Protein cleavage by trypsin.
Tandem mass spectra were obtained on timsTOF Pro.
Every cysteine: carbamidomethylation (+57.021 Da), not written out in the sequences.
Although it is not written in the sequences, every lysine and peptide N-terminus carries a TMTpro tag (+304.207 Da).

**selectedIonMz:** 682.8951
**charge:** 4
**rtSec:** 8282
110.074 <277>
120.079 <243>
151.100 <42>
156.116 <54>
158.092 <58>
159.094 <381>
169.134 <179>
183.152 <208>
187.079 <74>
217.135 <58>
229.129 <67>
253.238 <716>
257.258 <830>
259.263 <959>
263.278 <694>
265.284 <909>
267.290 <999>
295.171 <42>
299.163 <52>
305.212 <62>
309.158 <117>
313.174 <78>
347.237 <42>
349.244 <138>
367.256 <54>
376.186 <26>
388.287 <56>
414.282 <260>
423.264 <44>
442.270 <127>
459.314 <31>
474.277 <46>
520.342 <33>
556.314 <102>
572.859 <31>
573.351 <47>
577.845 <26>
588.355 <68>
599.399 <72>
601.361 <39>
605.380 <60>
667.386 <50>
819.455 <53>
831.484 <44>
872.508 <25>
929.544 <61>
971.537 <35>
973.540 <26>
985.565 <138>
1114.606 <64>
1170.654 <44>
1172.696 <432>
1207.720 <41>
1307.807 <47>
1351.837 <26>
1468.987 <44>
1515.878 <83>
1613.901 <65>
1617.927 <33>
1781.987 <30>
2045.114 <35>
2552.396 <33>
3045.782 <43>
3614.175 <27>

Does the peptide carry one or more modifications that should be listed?
No.

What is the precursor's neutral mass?
Evaluating 4 × (m/z − 1.00728) gives 2727.551 Da.

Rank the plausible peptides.
#1 HNPSKPVFVEGPFPLWLR (very high, 99%)

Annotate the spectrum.
b5 at 1172.70; immonium W at 159.09; immonium H at 110.07; a1 at 414.28; immonium F at 120.08; y8 at 985.57; b1 at 442.27; b2 at 556.31; b8 at 1515.88; y3-NH3 2+ at 229.13; y9 at 1114.61; whole tag at 305.21; y1-NH3 at 158.09; y5-NH3 at 667.39; y3 at 474.28; y6 at 831.48; b13 at 2045.11; internal FVE at 376.19; b5-H2O 2+ at 577.85; b10 2+ at 872.51

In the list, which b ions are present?
b1, b2, b5, b8, b10 and b13.

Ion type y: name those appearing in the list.
y3, y6, y8 and y9.

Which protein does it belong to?
Evolutionarily conserved signaling intermediate in Toll pathway, mitochondrial (Ecsit, A0A9J7GY04), residues 315 to 332.